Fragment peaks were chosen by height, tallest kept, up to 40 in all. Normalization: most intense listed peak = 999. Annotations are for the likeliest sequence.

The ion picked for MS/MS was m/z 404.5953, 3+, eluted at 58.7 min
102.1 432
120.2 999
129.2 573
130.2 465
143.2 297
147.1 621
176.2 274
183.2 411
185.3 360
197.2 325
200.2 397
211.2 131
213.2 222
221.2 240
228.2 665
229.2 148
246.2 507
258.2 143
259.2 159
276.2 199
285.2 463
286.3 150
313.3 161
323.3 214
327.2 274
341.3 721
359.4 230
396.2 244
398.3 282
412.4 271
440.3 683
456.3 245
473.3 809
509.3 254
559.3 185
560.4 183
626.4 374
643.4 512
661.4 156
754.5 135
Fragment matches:
y1-H2O 129.2
y1 147.1
a2 200.2
b2-NH3 211.2
b2 228.2
y2 246.2
b5-H2O^2+ 276.2
b5^2+ 285.2
a3 313.3
b3-H2O 323.3
b3 341.3
y3 359.4
a4 412.4
b4 440.3
y4-NH3 456.3
y4 473.3
b6 626.4
y6 643.4
y7-H2O 754.5
Candidate: KVIVEGINLVK (prob. 99%)
Mods: none | Formula: C56H102N14O15 | Calculated mass: 1210.7649 Da | Error: -0.7 ppm | Share of listed intensity explained: 56% | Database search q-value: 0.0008 | Specificity: one end was not made by the enzyme | Order taken from the database: K1-V2

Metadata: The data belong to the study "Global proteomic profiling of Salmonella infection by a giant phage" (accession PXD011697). This sample is of Salmonella phage SPN3US origin. Recorded for this sample: material: cells; medium: M9CA medium with glucose. Proteolysis was carried out with trypsin. Data acquired on Orbitrap Fusion Lumos. The fragment scans are low resolution (about ±0.5 m/z).